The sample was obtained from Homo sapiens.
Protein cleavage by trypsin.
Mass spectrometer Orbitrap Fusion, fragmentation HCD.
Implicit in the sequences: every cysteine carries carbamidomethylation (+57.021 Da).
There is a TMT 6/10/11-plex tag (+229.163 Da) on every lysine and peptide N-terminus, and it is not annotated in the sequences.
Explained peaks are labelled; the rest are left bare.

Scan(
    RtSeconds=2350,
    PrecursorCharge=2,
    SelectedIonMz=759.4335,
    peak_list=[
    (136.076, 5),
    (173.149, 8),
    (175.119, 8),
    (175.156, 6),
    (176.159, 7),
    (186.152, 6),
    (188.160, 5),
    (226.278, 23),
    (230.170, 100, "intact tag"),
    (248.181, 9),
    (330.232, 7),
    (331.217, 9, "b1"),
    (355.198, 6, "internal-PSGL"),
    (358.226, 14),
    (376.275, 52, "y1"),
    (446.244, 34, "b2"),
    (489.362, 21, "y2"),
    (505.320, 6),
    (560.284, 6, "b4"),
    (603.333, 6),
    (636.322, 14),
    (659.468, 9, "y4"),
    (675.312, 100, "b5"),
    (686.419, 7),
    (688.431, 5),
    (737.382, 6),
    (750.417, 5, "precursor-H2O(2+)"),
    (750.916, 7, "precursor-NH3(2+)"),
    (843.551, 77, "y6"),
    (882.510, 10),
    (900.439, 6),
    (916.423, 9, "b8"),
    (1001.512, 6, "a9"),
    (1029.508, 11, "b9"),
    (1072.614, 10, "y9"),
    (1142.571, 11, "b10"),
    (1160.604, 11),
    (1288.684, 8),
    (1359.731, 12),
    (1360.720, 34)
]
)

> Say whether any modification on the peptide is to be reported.
No, nothing to report.

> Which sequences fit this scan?
TDGGDPSGLLK
Estimated confidence: almost certain
Competing matches: none in contention

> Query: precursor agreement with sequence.
The calculated value is m/z 759.4324, and the resulting error is +1.4 ppm.

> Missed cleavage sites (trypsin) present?
Count: 0.

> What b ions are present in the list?
b1, b2, b4, b5, b8, b9 and b10.

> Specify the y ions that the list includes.
y1, y2, y4, y6 and y9.